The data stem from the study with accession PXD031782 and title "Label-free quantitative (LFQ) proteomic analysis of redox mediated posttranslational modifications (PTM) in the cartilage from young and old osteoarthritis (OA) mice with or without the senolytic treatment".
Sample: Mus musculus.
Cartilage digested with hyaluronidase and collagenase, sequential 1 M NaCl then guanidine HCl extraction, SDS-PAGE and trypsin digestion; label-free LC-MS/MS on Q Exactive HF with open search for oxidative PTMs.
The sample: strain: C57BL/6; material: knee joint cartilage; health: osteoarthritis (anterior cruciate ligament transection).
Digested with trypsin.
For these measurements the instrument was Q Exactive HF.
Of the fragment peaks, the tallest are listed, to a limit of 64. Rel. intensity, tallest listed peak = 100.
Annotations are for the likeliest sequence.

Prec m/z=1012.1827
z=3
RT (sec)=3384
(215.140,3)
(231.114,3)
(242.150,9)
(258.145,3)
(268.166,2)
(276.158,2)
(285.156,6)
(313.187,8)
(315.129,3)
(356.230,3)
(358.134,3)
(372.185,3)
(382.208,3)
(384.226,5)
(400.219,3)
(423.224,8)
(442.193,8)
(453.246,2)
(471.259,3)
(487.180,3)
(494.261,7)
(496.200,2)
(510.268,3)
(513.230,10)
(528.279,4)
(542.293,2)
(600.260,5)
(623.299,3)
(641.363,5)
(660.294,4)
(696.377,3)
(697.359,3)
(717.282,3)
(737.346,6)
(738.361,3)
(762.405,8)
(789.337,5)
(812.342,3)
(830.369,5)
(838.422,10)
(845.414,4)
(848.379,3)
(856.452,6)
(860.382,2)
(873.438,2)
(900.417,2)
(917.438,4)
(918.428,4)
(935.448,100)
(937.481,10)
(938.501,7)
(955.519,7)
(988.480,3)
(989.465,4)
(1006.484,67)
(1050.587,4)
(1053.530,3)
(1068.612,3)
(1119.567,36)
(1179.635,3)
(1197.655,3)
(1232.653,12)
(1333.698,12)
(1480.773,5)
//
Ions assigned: 215.140 (int(TL)) | 242.150 (b3) | 258.145 (y2-H2O) | 276.158 (y2) | 285.156 (int(GLN)) | 313.187 (b4) | 315.129 (int(NEA)) | 356.230 (a5) | 358.134 (int(GDGQ)) | 384.226 (b5) | 423.224 (y3) | 442.193 (int(PTNE)) | 453.246 (b6-H2O) | 471.259 (b6) | 494.261 (y4) | 510.268 (b7-H2O) | 513.230 (int(PTNEA)) | 528.279 (b7) | 623.299 (y5) | 641.363 (b8) | 660.294 (int(PTNEAF)) | 737.346 (y6) | 856.452 (b10) | 917.438 (y8-H2O) | 918.428 (y8-NH3) | 935.448 (y8) | 938.501 (b11-NH3) | 955.519 (b11) | 988.480 (y9-H2O) | 989.465 (y9-NH3) | 1006.484 (y9) | 1050.587 (b12-H2O) | 1068.612 (b12) | 1119.567 (y10) | 1179.635 (b13-H2O) | 1197.655 (b13) | 1232.653 (y11) | 1333.698 (y12) | 1480.773 (y13)
Likeliest peptide: AAVAASGLNTVLEGDGQFTLLAPTNEAFEK 99%
Calculated mass: 3033.5295 Da
Intensity explained: 80%
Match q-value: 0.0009
Neutral mass: 3033.526 Da
Order taken from the database: A1-V3, N9-T10, G14-Q17, P23-T24, E29-K30